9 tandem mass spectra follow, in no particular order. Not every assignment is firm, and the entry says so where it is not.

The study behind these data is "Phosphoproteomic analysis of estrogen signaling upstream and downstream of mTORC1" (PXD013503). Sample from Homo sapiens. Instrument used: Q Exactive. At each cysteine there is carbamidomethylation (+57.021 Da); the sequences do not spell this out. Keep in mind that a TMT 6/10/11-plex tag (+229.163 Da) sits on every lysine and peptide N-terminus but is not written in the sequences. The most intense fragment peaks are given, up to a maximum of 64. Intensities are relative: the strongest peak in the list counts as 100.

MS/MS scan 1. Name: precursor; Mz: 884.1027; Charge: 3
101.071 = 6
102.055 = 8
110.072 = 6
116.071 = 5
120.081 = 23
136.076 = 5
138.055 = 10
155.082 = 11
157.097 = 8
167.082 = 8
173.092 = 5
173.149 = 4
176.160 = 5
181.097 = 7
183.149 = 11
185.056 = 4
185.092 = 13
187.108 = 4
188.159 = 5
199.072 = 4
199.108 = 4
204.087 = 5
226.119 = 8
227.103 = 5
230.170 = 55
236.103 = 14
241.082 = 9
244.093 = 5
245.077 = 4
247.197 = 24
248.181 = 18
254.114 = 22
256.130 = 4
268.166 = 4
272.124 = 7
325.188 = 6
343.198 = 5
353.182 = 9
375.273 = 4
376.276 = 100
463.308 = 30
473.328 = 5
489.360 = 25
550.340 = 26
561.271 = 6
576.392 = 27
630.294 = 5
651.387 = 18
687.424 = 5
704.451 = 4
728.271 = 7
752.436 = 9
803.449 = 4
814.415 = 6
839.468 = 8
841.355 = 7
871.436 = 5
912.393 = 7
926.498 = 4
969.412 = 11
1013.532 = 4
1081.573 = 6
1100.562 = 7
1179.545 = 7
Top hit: not identified

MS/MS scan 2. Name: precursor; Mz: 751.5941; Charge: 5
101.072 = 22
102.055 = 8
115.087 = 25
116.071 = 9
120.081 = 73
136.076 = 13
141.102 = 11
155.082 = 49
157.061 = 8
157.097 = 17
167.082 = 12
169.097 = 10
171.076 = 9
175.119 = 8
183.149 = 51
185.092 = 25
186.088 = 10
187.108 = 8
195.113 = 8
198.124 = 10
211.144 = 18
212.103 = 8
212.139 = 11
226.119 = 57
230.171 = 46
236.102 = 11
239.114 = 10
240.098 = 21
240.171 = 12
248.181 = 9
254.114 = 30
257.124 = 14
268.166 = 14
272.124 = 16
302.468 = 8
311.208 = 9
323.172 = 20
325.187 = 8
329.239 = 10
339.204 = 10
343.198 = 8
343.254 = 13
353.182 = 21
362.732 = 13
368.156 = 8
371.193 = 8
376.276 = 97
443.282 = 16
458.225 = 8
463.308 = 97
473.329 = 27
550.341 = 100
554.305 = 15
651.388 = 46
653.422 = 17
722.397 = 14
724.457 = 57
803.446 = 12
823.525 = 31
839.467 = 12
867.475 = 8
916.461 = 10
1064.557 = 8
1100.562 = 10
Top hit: no reliable match

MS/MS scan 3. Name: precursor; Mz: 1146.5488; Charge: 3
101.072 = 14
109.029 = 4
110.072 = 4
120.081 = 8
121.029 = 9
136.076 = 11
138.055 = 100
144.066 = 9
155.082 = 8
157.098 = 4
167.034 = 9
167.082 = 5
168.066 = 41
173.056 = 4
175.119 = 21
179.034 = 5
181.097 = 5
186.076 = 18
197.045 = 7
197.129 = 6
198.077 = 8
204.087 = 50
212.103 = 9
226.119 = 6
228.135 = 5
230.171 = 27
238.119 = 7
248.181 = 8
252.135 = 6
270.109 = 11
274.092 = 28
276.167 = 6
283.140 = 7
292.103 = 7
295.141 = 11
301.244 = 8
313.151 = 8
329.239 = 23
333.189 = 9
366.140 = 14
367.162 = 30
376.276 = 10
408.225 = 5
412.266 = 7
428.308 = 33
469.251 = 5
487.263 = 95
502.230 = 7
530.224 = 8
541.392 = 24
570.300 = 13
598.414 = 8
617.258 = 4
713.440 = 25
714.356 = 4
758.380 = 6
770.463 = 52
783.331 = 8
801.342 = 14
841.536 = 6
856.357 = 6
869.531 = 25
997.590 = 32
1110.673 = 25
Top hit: unidentified

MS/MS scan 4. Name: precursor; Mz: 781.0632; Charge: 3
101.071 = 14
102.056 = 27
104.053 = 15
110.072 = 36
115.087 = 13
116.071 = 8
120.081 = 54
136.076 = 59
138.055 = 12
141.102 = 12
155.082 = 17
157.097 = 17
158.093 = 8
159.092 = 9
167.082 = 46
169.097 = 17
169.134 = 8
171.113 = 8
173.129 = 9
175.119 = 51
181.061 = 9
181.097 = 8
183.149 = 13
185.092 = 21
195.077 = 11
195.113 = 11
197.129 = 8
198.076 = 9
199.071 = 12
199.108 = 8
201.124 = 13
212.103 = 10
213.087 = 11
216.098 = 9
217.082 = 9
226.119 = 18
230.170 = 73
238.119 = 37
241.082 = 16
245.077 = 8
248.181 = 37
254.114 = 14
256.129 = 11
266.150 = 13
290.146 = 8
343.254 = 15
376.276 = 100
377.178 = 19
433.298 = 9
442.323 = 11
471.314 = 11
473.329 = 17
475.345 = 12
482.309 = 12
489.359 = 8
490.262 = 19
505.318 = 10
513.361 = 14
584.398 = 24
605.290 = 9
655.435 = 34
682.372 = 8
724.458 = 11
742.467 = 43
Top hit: LVAAASPSAMLSQS(ph)LDLSDR (35%); alternatively LVAAASPSAMLS(ph)QSLDLSDR (30%); alternatively LVAAASPS(ph)AMLSQSLDLSDR (30%)
Same sequence; the site is what is uncertain.
Species: Homo sapiens
Annotation for the first candidate:
* 101.071 = imm(Q)
* 104.053 = imm(M)
* 158.093 = y1-NH3
* 175.119 = y1
* 230.170 = cleaved tag
* 238.119 = int(ASP-H2O)
* 256.129 = int(ASP)
* 290.146 = y2
* 343.254 = b1
* 377.178 = y3
* 442.323 = b2
* 490.262 = y4
* 513.361 = b3
* 584.398 = b4
* 605.290 = y5
* 655.435 = b5
* 724.458 = b6-H2O
* 742.467 = b6

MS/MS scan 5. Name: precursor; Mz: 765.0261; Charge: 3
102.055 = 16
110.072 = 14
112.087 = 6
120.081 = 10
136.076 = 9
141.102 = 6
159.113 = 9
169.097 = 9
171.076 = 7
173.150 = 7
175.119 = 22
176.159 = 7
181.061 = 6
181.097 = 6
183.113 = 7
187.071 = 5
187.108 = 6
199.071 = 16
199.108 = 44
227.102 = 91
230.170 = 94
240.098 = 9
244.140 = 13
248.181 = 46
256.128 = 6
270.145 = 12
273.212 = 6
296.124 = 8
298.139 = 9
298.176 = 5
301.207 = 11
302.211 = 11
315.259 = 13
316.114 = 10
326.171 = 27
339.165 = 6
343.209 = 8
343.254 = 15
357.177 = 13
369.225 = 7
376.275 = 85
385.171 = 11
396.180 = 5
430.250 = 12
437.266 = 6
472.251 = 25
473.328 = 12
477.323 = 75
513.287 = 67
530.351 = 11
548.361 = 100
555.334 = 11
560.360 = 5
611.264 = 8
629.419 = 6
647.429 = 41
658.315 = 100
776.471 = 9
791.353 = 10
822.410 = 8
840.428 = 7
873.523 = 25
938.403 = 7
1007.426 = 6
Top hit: AET(ph)PTES(ph)VSEPEVATK (75%); alternatively AET(ph)PTESVS(ph)EPEVATK (15%); alternatively AET(ph)PT(ph)ESVSEPEVATK (10%)
Same sequence; the site is what is uncertain.
Species: Homo sapiens
Annotation for the first candidate:
* 102.055 = imm(E)
* 230.170 = cleaved tag
* 273.212 = a1
* 301.207 = b1
* 326.171 = int(PEV)
* 376.275 = y1
* 430.250 = b2
* 437.266 = y6++
* 477.323 = y2
* 513.287 = b3-H3PO4
* 530.351 = y3-H2O
* 548.361 = y3
* 611.264 = b3
* 629.419 = y4-H2O
* 647.429 = y4
* 776.471 = y5
* 791.353 = b5-H2O
* 840.428 = b6-H3PO4
* 873.523 = y6
* 938.403 = b6
* 1007.426 = b7-H3PO4

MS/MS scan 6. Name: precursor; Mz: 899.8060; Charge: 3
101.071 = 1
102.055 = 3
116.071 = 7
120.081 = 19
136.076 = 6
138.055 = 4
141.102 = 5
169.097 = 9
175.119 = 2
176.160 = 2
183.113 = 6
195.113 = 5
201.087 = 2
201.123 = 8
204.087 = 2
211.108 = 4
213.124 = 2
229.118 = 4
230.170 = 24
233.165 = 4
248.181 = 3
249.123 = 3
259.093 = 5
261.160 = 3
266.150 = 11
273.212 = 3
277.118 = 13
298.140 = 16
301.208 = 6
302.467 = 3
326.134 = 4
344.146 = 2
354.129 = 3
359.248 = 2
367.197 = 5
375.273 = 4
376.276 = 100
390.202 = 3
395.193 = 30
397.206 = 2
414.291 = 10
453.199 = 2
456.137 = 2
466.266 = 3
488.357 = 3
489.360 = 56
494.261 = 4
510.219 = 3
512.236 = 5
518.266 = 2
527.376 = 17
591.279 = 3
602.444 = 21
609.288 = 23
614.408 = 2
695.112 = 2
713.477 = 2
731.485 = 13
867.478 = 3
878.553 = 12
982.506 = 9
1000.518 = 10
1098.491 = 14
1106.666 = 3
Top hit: ALLSS(ph)SDDPPAEVDIFELLK (50%); alternatively ALLSSS(ph)DDPPAEVDIFELLK (45%)
Same sequence; the site is what is uncertain.
Species: Homo sapiens
Annotation for the first candidate:
* 102.055 = imm(E)
* 120.081 = imm(F)
* 141.102 = int(PA-CO)
* 169.097 = int(PA)
* 183.113 = int(LS-H2O)
* 195.113 = int(PP)
* 201.087 = int(AE)
* 201.123 = int(LS)
* 211.108 = int(EV-H2O)
* 229.118 = int(EV)
* 230.170 = cleaved tag
* 233.165 = int(IF-CO)
* 249.123 = int(FE-CO)
* 261.160 = int(IF)
* 266.150 = int(PPA)
* 273.212 = a1
* 277.118 = int(FE)
* 298.140 = int(PAE)
* 301.208 = b1
* 326.134 = int(EVD-H2O)
* 344.146 = int(EVD)
* 359.248 = y1-NH3
* 376.276 = y1
* 390.202 = int(IFE)
* 395.193 = int(PPAE)
* 397.206 = int(PAEV)
* 414.291 = b2
* 489.360 = y2
* 494.261 = int(PPAEV)
* 512.236 = int(PAEVD)
* 527.376 = b3
* 602.444 = y3
* 609.288 = int(PPAEVD)
* 614.408 = b4
* 713.477 = y4-H2O
* 731.485 = y4
* 878.553 = y5
* 1000.518 = b8-H3PO4
* 1098.491 = b8
* 1106.666 = y7

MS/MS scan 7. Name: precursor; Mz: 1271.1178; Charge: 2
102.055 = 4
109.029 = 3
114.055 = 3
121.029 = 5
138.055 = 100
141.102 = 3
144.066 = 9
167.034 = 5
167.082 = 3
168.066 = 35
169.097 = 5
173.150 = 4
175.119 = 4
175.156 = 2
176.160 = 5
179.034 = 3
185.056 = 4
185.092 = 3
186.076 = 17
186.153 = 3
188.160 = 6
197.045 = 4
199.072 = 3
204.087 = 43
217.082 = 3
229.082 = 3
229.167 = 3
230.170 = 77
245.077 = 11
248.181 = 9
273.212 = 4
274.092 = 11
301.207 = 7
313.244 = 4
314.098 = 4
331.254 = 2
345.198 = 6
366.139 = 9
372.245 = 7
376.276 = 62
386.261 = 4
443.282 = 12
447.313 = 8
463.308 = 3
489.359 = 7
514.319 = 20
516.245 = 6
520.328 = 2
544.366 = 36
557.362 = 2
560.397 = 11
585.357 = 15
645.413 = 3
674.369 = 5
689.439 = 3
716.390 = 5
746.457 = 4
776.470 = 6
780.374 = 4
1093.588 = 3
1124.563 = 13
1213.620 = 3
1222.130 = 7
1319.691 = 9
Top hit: DNTRPGANS(ph)PEMWSEAIK (98%)
Species: Homo sapiens
Order not shown by the fragments: N2-R4, P5-S9, P10-E11, M12-W13
Annotation:
* 102.055 = imm(E)
* 230.170 = cleaved tag
* 345.198 = b1
* 376.276 = y1
* 489.359 = y2
* 560.397 = y3
* 689.439 = y4
* 716.390 = b4
* 776.470 = y5
* 1093.588 = y7
* 1124.563 = b9-H3PO4
* 1222.130 = p-H3PO4++
* 1319.691 = y9

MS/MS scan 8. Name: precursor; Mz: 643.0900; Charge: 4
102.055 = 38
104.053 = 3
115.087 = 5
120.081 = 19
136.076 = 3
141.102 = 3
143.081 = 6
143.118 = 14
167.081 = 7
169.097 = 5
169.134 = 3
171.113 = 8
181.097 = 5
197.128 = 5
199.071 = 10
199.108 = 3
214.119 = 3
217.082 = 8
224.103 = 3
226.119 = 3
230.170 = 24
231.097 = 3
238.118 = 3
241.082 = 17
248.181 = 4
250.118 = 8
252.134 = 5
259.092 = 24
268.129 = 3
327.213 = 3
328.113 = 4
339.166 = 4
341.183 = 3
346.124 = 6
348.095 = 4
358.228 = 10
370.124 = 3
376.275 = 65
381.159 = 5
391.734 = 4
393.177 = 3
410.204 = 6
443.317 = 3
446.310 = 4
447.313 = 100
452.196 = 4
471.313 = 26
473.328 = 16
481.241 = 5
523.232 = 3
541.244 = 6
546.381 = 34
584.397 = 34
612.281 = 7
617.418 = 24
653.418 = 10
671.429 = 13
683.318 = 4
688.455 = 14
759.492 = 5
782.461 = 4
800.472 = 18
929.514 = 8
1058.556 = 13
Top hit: no peptide assigned

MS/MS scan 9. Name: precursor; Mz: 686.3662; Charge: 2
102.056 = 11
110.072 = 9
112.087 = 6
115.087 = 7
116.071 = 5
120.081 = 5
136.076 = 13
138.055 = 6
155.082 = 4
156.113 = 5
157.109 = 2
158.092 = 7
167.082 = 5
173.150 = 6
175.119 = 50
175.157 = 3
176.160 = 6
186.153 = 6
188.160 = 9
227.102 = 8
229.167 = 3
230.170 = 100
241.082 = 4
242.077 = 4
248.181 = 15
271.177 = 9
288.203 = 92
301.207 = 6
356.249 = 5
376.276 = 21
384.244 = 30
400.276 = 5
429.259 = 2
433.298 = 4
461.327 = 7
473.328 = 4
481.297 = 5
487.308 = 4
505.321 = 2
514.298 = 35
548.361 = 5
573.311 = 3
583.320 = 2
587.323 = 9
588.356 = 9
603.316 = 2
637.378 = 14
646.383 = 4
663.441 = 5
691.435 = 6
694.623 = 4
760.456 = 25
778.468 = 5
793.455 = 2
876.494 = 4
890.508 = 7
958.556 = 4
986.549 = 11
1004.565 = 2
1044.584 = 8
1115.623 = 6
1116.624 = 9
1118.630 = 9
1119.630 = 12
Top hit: PGPPLS(ph)PEIR (99%)
Species: Homo sapiens
Order not shown by the fragments: P1-G2, P4-L5, P7-E8
Annotation:
* 102.056 = imm(E)
* 112.087 = imm(R-NH3)
* 155.082 = int(GP)
* 157.109 = y1-H2O
* 158.092 = y1-NH3
* 175.119 = y1
* 227.102 = int(PE)
* 230.170 = cleaved tag
* 271.177 = y2-NH3
* 288.203 = y2
* 356.249 = a2
* 384.244 = b2
* 481.297 = b3
* 514.298 = y4
* 583.320 = y5-H3PO4
* 637.378 = p-H3PO4++
* 663.441 = a5
* 691.435 = b5
* 760.456 = b6-H3PO4
* 793.455 = y7-H3PO4
* 890.508 = y8-H3PO4
* 986.549 = b8-H3PO4